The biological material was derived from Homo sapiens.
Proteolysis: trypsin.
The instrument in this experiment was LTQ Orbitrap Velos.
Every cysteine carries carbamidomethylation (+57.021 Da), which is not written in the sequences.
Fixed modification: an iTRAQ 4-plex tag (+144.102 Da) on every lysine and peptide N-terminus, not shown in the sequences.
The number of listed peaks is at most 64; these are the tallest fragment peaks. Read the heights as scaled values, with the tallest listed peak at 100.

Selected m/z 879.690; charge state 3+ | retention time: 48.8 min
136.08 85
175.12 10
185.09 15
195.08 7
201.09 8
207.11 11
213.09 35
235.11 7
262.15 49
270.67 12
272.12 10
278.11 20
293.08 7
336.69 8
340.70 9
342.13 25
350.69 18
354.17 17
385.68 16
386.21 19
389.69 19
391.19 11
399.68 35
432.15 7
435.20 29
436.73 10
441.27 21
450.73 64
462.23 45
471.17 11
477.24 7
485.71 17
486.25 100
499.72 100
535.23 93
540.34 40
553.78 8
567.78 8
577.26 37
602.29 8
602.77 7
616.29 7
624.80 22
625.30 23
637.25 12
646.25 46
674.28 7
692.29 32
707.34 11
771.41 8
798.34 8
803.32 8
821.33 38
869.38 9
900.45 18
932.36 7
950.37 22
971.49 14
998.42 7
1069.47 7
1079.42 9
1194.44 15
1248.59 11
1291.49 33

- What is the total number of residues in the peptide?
  21 residues.

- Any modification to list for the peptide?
  Yes, the peptide is modified: phosphorylation on S3.

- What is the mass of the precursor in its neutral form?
  Multiplying (m/z − 1.00728) by 3 gives a neutral mass of 2636.048 Da.

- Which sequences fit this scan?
  1) RAS[+79.9663]VCAEAYNPDEEEDDAESR, probability 0.99

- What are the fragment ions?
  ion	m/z
b8-H3PO4²⁺	486.25
b7²⁺	499.72
b8²⁺	535.23
immonium Y	136.08
b7-H3PO4²⁺	450.73
y2	262.15
y11²⁺	646.25
y4	462.23
b4-H3PO4	540.34
y7	821.33
y5	577.26
internal PD	213.09
b5²⁺	399.68
y11	1291.49
y6	692.29
b6²⁺	435.20
internal PDE	342.13
b10-H3PO4²⁺ isotope	625.30
y8	950.37
b10-H3PO4²⁺	624.80
b3-H3PO4	441.27
internal YN	278.11
b6-H3PO4²⁺	386.21
b5-H3PO4²⁺	350.69
b7-H3PO4	900.45
internal PD-CO	185.09
y10	1194.44
b8-H3PO4	971.49
y11-H2O²⁺	637.25
b4-H3PO4²⁺	270.67
internal AY-CO	207.11
y3	391.19
b10-H3PO4	1248.59
internal PDEE	471.17
y1	175.12
internal AEA	272.12
b6	869.38
y9	1079.42
b6-H3PO4	771.41
y7-H2O	803.32
b5	798.34
internal AE	201.09
b9-H3PO4²⁺	567.78
y8-H2O	932.36
b7	998.42
b8	1069.47
internal CAEA	432.15
y6-H2O	674.28
internal AY	235.11

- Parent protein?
  cAMP-dependent protein kinase type II-beta regulatory subunit (PRKAR2B, P31323), residues 112 to 132.